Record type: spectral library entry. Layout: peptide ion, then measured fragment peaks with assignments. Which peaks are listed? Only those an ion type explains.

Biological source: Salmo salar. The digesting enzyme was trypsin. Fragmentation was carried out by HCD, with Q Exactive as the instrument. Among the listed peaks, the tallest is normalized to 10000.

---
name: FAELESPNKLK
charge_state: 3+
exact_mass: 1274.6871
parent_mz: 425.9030
x: [102.056,120.081,129.103,130.086,147.114,173.092,191.118,201.087,212.103,215.139,219.113,243.134,300.197,340.198,348.155,388.289,453.282,599.385,686.418,815.452,928.546]
rel_int: [1194,10000,1986,828,966,1417,1395,821,219,1268,560,240,227,715,279,198,211,847,659,308,154]
label: ["imm(E)","imm(F)","y1-H2O","y1-NH3","y1","AE-CO internal","a2","AE internal","PN internal","EL-CO internal","b2","EL internal","y5++","PNK internal","b3","y3","PNKL internal","y5","y6","y7","y8"]
ID confidence: 0.99

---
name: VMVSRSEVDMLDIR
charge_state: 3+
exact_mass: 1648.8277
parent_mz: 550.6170
x: [175.119,203.121,231.116,271.174,288.203,343.209,516.317,647.355,710.365,762.386,775.888,789.389]
rel_int: [2043,3682,980,599,10000,311,355,1223,3110,349,1236,412]
label: ["y1","a2","b2","y2-NH3","y2","VSR internal","y4","y5","y12++","y6","y13++","b7"]
ID confidence: 0.99

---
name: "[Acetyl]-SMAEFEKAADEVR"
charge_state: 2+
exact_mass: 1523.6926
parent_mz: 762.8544
x: [120.081,175.119,201.087,243.080,261.090,274.187,332.128,403.229,461.168,589.298,660.330,788.427,917.462,1064.525,1193.565]
rel_int: [10000,2858,1950,7943,2912,5944,9439,1722,2289,1728,7177,1894,5490,5062,2171]
label: ["imm(F)","y1","AE internal","b2-H2O","b2","y2","b3","y3","b4","y5","y6","y7","y8","y9","y10"]
ID confidence: 0.99